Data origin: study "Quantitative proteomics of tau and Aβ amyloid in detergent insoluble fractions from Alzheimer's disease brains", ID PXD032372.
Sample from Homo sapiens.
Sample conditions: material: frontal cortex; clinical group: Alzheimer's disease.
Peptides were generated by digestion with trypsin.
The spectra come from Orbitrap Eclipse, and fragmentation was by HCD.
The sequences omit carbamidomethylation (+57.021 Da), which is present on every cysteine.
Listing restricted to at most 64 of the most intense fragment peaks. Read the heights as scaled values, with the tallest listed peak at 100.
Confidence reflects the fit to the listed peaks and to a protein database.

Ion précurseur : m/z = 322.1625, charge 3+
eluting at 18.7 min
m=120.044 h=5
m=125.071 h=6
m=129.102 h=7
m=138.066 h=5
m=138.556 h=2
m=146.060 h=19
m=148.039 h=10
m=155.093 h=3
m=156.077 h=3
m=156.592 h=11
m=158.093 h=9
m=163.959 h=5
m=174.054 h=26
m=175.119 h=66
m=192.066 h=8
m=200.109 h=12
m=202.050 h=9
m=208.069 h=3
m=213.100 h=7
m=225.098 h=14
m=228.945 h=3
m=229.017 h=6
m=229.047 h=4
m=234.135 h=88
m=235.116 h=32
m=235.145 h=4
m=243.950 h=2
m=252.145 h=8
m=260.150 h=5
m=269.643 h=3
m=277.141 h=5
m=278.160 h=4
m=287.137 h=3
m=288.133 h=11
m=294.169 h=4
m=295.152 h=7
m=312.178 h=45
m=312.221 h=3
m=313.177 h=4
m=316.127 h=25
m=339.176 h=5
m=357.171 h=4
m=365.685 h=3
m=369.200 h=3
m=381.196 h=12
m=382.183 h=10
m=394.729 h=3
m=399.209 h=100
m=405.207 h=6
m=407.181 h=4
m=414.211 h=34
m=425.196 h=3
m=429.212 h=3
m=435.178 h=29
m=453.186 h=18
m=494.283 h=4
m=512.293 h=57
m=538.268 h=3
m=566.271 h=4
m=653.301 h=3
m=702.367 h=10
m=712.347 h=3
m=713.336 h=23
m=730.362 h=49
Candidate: HPW[+31.9898]ISHR (0.90)
PTMs: dioxidation on W3 | Chemical formula: C43H61N15O11 | Monoisotopic mass: 963.4675 Da | Matched intensity: 68% | Species: Homo sapiens | Precursor neutral mass: 963.466 Da
Matched peaks: 175.12 y1, 312.18 y2, 156.59 y2^2+, 399.21 y3, 200.11 y3^2+, 512.29 y4, 730.36 y5, 365.69 y5^2+, 414.21 y6^2+, 235.12 b2, 453.19 b3, 566.27 b4, 653.30 b5, 158.09 y1-NH3, 294.17 y2-H2O, 295.15 y2-NH3, 381.20 y3-H2O, 382.18 y3-NH3, 494.28 y4-H2O, 712.35 y5-H2O, 713.34 y5-NH3, 357.17 y5-NH3^2+, 405.21 y6-H2O^2+, 435.18 b3-H2O, 425.20 a3, 225.10 int SH, 288.13 int PW[+31.9898]-CO, 316.13 int PW[+31.9898], 429.21 int PW[+31.9898]I